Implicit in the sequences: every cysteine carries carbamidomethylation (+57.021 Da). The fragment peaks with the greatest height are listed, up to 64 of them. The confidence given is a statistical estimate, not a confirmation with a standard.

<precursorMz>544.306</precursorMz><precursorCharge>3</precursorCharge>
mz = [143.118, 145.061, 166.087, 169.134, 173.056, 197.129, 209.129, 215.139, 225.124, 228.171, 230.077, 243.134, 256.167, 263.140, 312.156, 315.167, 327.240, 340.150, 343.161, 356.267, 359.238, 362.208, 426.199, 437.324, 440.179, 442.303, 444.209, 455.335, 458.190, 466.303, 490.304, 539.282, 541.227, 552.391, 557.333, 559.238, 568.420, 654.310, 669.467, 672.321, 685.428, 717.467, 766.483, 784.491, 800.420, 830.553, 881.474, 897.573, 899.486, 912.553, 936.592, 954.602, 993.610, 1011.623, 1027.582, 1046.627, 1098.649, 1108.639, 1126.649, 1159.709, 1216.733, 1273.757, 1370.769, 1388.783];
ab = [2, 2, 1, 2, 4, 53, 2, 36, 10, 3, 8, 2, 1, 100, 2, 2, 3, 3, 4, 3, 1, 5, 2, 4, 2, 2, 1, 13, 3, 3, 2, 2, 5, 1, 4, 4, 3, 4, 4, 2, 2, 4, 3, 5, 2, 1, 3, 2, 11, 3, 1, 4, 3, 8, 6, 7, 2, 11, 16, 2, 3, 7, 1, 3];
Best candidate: EIDGGLDTIKVKVPF (99%)
Mods: none
Molecular formula: C75H123N17O23
Monoisotopic mass: 1629.8978 Da
Bond coverage: 12 of 14
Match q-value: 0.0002
Measured neutral mass: 1629.896 Da
Peptide ends: one end was not made by the enzyme
Assignments: {"263.140": "y2", "197.129": "VP internal", "215.139": "a2", "455.335": "KVKV internal", "225.124": "b2-H2O", "230.077": "DGG internal", "1046.627": "y9", "1273.757": "y12", "362.208": "y3", "173.056": "DG internal", "343.161": "IDGG internal", "717.467": "y6", "1388.783": "y13", "327.240": "VKV internal", "1216.733": "y11", "466.303": "y8^2", "228.171": "KV internal", "356.267": "KVK internal", "340.150": "b3-H2O", "1159.709": "y10", "490.304": "y4", "169.134": "VP-CO internal", "243.134": "b2", "442.303": "TIKV internal", "145.061": "DG-CO internal", "830.553": "y7", "1370.769": "y13-H2O", "359.238": "y6^2", "166.087": "y1"}

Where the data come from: Sample source (organism): Caenorhabditis elegans. Sample conditions: strain: syp-4::ha(ie29); gfp::cosa-1(meIs8); genotype: HA-tagged SYP-4, GFP-tagged COSA-1; material: meiotic nuclei from germline; time: young adult (48 hours after L1); medium: peptone-enriched nematode growth medium with E. coli OP50; treatment: bait: anti-HA antibody (SYP-4::HA); extract: anti-HA immunoprecipitation, in-gel digestion. Digestion protease: chymotrypsin.